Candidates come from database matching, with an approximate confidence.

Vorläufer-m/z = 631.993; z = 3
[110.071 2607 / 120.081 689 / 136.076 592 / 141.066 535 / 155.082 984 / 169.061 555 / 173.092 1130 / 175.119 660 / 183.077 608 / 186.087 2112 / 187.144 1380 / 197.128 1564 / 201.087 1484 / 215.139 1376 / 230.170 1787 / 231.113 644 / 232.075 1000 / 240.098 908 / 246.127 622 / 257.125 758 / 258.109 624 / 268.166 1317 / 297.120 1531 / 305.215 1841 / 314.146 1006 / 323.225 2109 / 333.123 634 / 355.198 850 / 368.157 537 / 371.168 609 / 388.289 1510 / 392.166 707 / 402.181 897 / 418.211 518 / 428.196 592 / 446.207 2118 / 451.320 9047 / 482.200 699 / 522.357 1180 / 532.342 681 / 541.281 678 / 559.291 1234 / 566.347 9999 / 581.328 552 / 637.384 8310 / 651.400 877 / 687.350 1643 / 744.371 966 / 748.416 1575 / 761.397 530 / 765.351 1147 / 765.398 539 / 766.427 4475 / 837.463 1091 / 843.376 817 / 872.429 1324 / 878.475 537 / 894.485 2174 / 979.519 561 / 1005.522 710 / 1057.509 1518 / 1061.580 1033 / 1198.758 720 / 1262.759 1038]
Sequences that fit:
#1 LTAC[+57.0215]LQGQQGAEADK[+304.2071] (confident)
PTMs: carbamidomethylation on C4 and a TMTpro tag on K15
Molecular formula: C72[13C]7H133N21[15N]2O28S
Intensity explained: 72%
Species: Rattus norvegicus
Observed mass: 1892.957 Da
Residues whose order the peaks leave open: L1-T2, A3-C4
Fragment ions: [(451.320, "y(1)"), (566.347, "y(2)"), (637.384, "y(3)"), (766.427, "y(4)"), (837.463, "y(5)"), (894.485, "y(6)"), (215.139, "b(2)"), (446.207, "b(4)"), (559.291, "b(5)"), (687.350, "b(6)"), (744.371, "b(7)"), (872.429, "b(8)"), (1057.509, "b(10)"), (748.416, "y(4)-18"), (1005.522, "y(7)-17"), (197.128, "b(2)-18"), (268.166, "b(3)-18"), (428.196, "b(4)-18"), (541.281, "b(5)-18"), (187.144, "a(2)"), (418.211, "a(4)"), (155.082, "int. TA-18"), (173.092, "int. TA"), (183.077, "int. AE-18"), (186.087, "int. QG"), (201.087, "int. AE"), (232.075, "int. AC[+57.0215]"), (240.098, "int. GAE-18"), (257.125, "int. QQ"), (258.109, "int. GAE"), (314.146, "int. QGQ"), (333.123, "int. TAC[+57.0215]"), (371.168, "int. GQQG"), (402.181, "int. C[+57.0215]LQ"), (305.215, "intact tag")]

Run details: Taxonomy: Rattus norvegicus. Sample details: material: hippocampus; time: young adult (8 weeks old at start); tmt mix: ethanol gavage and water gavage rats; fraction: 14. Proteolysis was carried out with trypsin. Acquired on Q Exactive HF.